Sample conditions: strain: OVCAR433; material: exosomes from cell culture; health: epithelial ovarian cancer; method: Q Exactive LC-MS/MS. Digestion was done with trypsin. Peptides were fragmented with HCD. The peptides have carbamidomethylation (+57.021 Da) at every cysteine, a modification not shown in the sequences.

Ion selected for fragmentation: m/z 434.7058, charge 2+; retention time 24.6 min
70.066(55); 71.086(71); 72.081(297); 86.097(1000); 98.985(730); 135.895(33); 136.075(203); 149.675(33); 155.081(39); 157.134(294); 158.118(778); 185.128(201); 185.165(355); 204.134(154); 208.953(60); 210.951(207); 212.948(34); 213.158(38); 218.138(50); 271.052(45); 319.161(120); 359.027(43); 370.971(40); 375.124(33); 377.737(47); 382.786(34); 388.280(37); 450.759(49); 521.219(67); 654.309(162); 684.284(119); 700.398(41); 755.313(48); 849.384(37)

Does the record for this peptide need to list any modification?
Yes, record deamidation on N5.

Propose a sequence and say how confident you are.
1. IAYSN(deam)DGK	99%

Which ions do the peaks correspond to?
204.134 -> y2, 319.161 -> y3, 521.219 -> y5, 684.284 -> y6, 185.128 -> b2, 157.134 -> a2, 86.097 -> imm L/I, 136.075 -> imm Y

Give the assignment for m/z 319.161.
Ion y3 is the peak at m/z 319.161: the last 3 residues (DGK), charge 1+.

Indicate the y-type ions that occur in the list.
y2, y3, y5 and y6.

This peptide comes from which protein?
EGF-like repeat and discoidin I-like domain-containing protein 3 (EDIL3, O43854), residues 248 to 255.

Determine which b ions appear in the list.
b2.